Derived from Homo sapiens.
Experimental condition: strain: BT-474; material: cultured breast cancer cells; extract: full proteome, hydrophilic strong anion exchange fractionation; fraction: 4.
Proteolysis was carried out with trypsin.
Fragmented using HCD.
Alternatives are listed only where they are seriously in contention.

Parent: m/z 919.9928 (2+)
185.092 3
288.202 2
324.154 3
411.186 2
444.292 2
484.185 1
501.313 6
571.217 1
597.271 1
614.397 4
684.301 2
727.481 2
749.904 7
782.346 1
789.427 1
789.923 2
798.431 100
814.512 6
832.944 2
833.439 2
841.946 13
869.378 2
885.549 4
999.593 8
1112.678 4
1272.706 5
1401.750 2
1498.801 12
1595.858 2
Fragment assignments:
288.202,y2
444.292,y4
501.313,y5
614.397,y6
727.481,y7
814.512,y8
885.549,y9
999.593,y10
1112.678,y11
1272.706,y12
1401.750,y13
1498.801,y14
749.904,y14(2+)
1595.858,y15
798.431,y15(2+)
841.946,y16(2+)
789.427,y15-H2O(2+)
789.923,y15-NH3(2+)
832.944,y16-H2O(2+)
833.439,y16-NH3(2+)
185.092,internal SP
324.154,internal PPE
411.186,internal SPPE
484.185,internal PPEC(cam)
597.271,internal PPEC(cam)L
Suggested sequence: (carb)-LSPPEC(cam)LNASLLGGVLR (high)
Calculated mass: 1837.9720 Da | Error: -0.5 ppm | Matched intensity: 97%